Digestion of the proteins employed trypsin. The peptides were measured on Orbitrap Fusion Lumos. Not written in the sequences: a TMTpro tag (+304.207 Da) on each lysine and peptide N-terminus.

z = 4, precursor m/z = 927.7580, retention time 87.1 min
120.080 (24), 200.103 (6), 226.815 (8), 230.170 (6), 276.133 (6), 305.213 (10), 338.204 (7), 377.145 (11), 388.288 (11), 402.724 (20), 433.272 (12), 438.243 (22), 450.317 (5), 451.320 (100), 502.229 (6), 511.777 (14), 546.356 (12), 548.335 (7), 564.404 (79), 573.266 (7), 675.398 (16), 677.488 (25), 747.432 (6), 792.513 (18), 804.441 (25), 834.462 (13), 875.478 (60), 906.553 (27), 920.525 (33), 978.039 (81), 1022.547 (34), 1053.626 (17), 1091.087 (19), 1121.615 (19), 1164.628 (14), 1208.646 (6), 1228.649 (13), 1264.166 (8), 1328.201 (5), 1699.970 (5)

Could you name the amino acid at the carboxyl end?
K, that is, lysine.

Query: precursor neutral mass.
The expression (m/z − 1.00728) × 4 evaluates to 3707.003 Da.

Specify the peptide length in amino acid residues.
Peptide length = 24 residues.

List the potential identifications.
1) QLEEAFVSAQKDPEFQAQFNDLLK (0.99)

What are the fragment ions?
F immonium: 120.08
internal AQ: 200.10
internal FQ: 276.13
whole tag: 305.21
internal FND: 377.15
b1: 433.27
y1: 451.32
internal PEFQ: 502.23
b2: 546.36
internal KD: 548.34
y2: 564.40
internal PEFQA: 573.27
b3: 675.40
y3: 677.49
internal AQKD: 747.43
y4: 792.51
b4: 804.44
b5: 875.48
y5: 906.55
b11++: 920.53
b12++: 978.04
b6: 1022.55
y6: 1053.63
b14++: 1091.09
b7: 1121.62
b15++: 1164.63
b8: 1208.65
b16++: 1228.65
b17++: 1264.17
b18++: 1328.20

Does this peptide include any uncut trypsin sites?
The number of missed sites is 1: after K11.

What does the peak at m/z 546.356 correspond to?
m/z 546.356, ion b2, the first 2 residues (QL), charge 1+.

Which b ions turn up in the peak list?
b1, b2, b3, b4, b5, b6, b7, b8, b11, b12, b14, b15, b16, b17 and b18.